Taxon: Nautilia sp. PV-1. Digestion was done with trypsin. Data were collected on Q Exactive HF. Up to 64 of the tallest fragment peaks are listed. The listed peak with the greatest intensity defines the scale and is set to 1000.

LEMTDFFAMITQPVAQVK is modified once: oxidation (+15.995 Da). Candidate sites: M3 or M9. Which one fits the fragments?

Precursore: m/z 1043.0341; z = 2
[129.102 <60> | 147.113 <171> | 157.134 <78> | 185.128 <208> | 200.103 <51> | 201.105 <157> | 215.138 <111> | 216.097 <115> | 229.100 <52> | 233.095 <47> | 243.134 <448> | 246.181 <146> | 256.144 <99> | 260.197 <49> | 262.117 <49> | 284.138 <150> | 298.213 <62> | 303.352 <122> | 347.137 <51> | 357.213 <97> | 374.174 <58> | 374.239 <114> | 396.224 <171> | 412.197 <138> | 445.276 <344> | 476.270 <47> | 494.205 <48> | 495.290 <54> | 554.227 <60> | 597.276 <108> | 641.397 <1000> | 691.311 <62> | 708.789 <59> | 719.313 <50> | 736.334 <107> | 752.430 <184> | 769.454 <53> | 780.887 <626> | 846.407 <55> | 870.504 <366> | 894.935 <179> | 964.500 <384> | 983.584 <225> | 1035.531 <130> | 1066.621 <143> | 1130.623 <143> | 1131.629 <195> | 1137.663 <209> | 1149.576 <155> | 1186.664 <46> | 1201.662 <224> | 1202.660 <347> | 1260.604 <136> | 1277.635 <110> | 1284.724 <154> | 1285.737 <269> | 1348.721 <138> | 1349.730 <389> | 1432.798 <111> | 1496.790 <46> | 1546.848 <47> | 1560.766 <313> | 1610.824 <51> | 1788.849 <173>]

Compatible with y10 at 1130.623, y11 at 1201.662 and y12 at 1348.721: M9. Not compatible: M3. The modification is on M9: LEMTDFFAM(+15.99)ITQPVAQVK.

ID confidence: 0.90
Fragment assignments:
641.40,y6
243.13,b2
870.50,y8
445.28,y4
983.58,y9
1201.66,y11
1137.66,y11-CH4SO
1131.63,y10 13C
752.43,y7-NH3
147.11,y1
396.22,int(QPVA)
1284.72,y12-CH4SO
246.18,y2
1130.62,y10
1066.62,y10-CH4SO
1348.72,y12
374.24,y3
215.14,a2
357.21,y3-NH3
129.10,y1-H2O
374.17,b3
495.29,int(PVAQV)
769.45,y7
1610.82,y14